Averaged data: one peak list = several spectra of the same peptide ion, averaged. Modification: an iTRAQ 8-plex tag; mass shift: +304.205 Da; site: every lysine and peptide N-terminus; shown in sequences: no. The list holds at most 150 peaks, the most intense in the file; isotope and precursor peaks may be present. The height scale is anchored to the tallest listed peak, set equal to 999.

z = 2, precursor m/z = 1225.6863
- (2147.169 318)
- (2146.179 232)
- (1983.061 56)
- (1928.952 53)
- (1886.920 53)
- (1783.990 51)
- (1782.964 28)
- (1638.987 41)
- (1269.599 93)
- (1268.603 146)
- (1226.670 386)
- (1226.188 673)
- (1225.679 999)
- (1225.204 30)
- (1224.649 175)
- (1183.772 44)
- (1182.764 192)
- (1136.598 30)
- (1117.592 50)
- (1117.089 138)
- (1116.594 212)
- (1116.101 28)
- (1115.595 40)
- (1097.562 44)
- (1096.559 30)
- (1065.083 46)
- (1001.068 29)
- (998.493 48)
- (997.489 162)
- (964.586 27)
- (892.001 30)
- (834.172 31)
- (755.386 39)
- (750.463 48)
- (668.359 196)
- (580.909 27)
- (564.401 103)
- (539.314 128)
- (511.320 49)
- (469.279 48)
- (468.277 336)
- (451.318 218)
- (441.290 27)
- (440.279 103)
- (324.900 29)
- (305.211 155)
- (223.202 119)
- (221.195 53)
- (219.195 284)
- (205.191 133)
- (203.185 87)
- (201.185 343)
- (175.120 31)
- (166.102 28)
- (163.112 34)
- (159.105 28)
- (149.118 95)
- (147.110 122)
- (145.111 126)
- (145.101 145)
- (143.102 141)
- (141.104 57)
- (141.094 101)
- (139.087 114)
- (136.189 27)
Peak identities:
- 451.32: y(1) +K
- 564.40: y(2) +L
- 750.46: y(4) +GE
- 1182.76: y(5) +K
- 1638.99: y(10)
- 892.00: y(12)++ +SG
- 1983.06: y(14) +AE
- 468.28: b(1) +Y
- 539.31: b(2) +A
- 668.36: b(3) +E
- 755.39: b(4) +S
- 997.49: b(7) +GGQ
- 1096.56: b(8) +V
- 1268.60: b(10) +GD
- 440.28: a(1)
- 511.32: a(2)
- 1225.68: precursor++
- 305.21: cleaved tag
- 441.29: a(1) iso1
- 469.28: b(1) iso1
- 998.49: b(7) iso1
- 1183.77: y(5) iso1
- 1226.19: precursor++ iso1
- 1226.67: precursor++ iso2
- 1269.60: b(10) iso1
Candidate: YAESGGQVGDKGELK
Posterior probability: 99%
Close rivals: none
PTMs: only the fixed ones
Monoisotopic mass: 2449.3581 Da
Protein match: Alanine--tRNA ligase (alaS, P00957)
Position in protein: 499-513

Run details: The analysed material came from Escherichia coli. The spectra were recorded with HCD fragmentation.